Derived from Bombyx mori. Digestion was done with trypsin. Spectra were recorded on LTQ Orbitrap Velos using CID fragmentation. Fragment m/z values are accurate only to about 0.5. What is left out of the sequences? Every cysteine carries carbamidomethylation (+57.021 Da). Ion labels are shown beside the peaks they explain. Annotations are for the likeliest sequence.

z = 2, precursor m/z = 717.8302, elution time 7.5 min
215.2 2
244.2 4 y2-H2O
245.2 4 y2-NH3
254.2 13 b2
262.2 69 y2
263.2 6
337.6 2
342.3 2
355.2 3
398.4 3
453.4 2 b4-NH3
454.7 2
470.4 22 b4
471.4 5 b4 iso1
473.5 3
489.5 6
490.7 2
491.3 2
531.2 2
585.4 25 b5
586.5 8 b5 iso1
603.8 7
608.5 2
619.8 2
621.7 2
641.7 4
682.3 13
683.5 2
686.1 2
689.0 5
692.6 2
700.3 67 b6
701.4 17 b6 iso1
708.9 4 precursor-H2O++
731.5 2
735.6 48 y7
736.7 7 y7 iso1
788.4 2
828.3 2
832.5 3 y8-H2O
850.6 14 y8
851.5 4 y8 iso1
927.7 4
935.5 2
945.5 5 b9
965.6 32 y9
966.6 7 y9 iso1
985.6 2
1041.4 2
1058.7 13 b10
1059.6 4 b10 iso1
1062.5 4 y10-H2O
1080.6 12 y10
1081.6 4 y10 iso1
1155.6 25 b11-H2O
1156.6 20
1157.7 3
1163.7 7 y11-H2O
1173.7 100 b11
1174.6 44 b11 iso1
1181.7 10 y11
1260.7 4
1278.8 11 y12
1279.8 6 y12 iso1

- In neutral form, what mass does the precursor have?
  Mass (neutral) 1433.646 Da, computed as (m/z − 1.00728) × 2.

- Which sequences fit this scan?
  {"RPTDDDSSALDSR": 0.99}